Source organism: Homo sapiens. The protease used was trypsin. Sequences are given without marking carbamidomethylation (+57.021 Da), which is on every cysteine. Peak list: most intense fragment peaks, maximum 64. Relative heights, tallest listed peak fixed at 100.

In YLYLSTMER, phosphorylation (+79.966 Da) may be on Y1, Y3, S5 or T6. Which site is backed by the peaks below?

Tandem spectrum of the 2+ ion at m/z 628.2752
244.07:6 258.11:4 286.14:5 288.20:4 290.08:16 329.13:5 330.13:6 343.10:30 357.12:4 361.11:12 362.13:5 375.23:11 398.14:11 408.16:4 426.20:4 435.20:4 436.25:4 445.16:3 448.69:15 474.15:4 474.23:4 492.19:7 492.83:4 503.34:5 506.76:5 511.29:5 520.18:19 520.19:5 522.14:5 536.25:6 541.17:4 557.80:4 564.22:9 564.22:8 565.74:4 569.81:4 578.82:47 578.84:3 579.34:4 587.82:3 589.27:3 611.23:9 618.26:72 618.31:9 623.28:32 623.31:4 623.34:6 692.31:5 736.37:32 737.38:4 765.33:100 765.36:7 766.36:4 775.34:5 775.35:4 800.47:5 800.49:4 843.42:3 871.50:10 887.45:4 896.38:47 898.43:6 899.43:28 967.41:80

Localization to Y1 is in line with b2 at 357.12, y8^2+ at 506.76 and y7 at 899.43; localization to Y3 is not. Localization to Y1 is in line with y5 at 623.28, y6 at 736.37 and y7 at 899.43; localization to S5 is not. Compatible with y5 at 623.28, y6 at 736.37 and y7 at 899.43: Y1. Not compatible: T6. With the modification at Y1, the peptide reads Y[+79.9663]LYLSTMER.

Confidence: probable, 90%
Next best: YLY[+79.9663]LSTMER [unlikely, 10%]
Ion assignments for the first candidate: 736.37 y6; 623.28 y5; 899.43 y7; 520.18 b3; 492.19 a3; 536.25 y4; 329.13 a2; 506.76 y8^2+; 357.12 b2; 435.20 y3